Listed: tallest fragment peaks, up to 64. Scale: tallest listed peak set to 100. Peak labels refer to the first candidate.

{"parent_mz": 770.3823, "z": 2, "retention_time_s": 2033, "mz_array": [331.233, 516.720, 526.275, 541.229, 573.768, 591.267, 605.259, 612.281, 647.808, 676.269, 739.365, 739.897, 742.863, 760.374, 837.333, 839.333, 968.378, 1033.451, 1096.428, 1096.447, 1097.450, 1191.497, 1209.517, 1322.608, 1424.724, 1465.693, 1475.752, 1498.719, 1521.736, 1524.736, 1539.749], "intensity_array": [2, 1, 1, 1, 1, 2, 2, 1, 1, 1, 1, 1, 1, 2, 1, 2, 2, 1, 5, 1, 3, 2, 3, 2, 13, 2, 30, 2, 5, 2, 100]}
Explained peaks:
- y_3 +IAK, 331.233
- y_11, 1424.724
- b_5, 676.269
- b_6 +Y, 839.333
- b_7 +E, 968.378
- b_8 +Q, 1096.428
- b_9 +L, 1209.517
- b_9++, 605.259
- b_10 +I, 1322.608
- b_9-H2O, 1191.497
- p, 1539.749
Proposed sequence: DM(+15.99)RQEYEQLIAK
Estimated confidence: 0.99
Chemical formula: C65H106N18O23S | Monoisotopic mass: 1538.7399 Da | Explained intensity: 68% | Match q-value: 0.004 | Protein match: Keratin, type I cytoskeletal 9 (KRT9, P35527) | Residues: 325-336 | Protein's organism: Homo sapiens

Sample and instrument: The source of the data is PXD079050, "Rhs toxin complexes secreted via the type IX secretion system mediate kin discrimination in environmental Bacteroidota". Organism(s): Chryseobacterium nematophagum. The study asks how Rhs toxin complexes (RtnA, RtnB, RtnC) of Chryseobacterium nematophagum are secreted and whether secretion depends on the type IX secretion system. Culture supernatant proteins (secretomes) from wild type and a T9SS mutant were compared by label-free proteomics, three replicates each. Conditions of this sample: material: culture supernatant (secreted proteins); genotype: wild type; time: overnight culture; extract: TCA precipitation. Proteins were subjected to digestion with trypsin. The measurements were made on timsTOF HT.